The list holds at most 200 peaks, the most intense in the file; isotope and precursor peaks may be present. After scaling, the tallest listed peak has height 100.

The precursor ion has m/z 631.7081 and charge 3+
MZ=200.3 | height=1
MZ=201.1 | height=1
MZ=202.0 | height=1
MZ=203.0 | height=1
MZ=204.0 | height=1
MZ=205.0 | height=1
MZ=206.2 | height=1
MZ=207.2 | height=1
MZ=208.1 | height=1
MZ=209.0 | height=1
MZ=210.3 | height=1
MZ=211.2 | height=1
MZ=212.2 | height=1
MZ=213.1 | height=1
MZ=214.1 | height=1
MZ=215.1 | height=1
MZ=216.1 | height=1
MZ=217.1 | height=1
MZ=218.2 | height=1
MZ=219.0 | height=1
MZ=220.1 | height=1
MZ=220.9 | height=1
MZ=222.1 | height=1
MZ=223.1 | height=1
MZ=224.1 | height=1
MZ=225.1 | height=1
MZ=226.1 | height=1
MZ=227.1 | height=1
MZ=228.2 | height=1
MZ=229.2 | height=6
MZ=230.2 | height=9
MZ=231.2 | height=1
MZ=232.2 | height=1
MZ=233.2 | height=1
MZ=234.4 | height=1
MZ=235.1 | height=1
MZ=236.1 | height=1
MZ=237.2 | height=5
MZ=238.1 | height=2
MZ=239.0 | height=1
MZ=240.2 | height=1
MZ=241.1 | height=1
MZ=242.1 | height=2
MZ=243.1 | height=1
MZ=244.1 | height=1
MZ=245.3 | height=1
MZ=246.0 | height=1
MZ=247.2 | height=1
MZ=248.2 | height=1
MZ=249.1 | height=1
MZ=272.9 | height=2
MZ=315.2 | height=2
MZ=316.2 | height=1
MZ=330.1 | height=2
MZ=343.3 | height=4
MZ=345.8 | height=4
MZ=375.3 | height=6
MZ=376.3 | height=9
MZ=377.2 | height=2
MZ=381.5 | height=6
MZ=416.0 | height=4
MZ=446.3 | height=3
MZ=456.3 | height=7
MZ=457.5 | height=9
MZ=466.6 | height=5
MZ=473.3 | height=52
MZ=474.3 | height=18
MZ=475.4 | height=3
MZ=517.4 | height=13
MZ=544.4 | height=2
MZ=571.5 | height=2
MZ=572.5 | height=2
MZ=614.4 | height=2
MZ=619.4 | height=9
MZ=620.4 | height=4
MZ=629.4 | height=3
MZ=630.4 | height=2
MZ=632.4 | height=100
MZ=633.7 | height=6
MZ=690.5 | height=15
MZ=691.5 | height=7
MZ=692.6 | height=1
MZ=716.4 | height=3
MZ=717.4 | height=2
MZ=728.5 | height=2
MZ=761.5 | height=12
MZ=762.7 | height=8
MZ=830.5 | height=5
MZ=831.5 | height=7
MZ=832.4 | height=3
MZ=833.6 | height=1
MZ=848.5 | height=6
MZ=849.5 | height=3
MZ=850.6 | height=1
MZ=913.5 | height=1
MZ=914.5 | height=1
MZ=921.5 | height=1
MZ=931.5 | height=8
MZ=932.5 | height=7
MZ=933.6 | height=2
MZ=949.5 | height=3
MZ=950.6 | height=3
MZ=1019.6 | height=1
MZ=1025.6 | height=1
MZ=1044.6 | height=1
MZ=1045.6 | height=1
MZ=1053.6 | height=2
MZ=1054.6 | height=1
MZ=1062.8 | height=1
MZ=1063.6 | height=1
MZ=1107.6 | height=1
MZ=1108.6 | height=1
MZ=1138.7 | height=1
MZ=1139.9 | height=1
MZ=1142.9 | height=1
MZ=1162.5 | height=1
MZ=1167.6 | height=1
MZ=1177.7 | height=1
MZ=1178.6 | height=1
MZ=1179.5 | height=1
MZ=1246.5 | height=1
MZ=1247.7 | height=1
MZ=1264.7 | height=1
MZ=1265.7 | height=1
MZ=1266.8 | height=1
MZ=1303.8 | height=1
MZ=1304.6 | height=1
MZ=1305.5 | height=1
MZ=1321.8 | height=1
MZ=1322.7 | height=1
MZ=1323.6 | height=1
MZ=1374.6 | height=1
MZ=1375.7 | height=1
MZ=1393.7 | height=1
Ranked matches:
* (tmt)-LIYAASTLDSGVPK(tmt) (99%)
Mods: a TMT 6/10/11-plex tag on the N-terminus and a TMT 6/10/11-plex tag on K14 | Intensity explained: 43% | Cleavages seen: 12 of 13 | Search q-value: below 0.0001 | Protein match: Immunoglobulin kappa chain variable 9-124 (Igkv9-124, A0A0G2JDR3) | Organism: Mus musculus | Order not shown by the fragments: G11-V12
Annotated peaks: 473.3 y2+ | 474.3 y2+ M+1 | 690.5 b4+ | 761.5 b5+ | 376.3 y1+ | 619.4 b3+ | 931.5 b7-H2O+ | 456.3 b2+ | 691.5 b4+ M+1 | 831.5 y6+ | 381.5 b5++ | 848.5 b6+ | 830.5 b6-H2O+ | 237.2 y2++ | 343.3 b1+ | 620.4 b3+ M+1 | 949.5 b7+ | 849.5 b6+ M+1 | 629.4 y4+ | 716.4 y5+ | 832.4 y6+ M+1 | 377.2 y1+ M+1 | 717.4 y5+ M+1

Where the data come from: The origin of the sample is Mus musculus. The protein sample was treated with trypsin for digestion. The data come from Orbitrap Eclipse. MS2 resolution: low (0.5 m/z tolerance).